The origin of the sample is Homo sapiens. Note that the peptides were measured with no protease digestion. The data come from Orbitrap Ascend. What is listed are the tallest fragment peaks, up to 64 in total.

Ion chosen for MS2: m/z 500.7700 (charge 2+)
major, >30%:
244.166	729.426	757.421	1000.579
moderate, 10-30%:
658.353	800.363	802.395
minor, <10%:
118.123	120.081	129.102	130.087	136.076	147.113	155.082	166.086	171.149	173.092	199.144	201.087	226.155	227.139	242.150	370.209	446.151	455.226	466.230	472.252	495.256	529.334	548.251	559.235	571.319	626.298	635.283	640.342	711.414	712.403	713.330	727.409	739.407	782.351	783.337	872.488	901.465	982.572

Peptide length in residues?
Its length is 9 residues.

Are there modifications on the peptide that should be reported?
No modification to report.

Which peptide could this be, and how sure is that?
VVDDSQLPK 0.99

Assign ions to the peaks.
147.113 → y1
244.166 → y2
802.395 → y7
901.465 → y8
199.144 → b2
129.102 → y1-H2O
130.087 → y1-NH3
226.155 → y2-H2O
227.139 → y2-NH3
171.149 → a2
Further peaks fit a co-eluting peptide: AESSMKNSF/2 at m/z 500.72, with y1 166.086, b2 201.087, y4 495.256, y5 626.298, y6 713.330, y7 800.363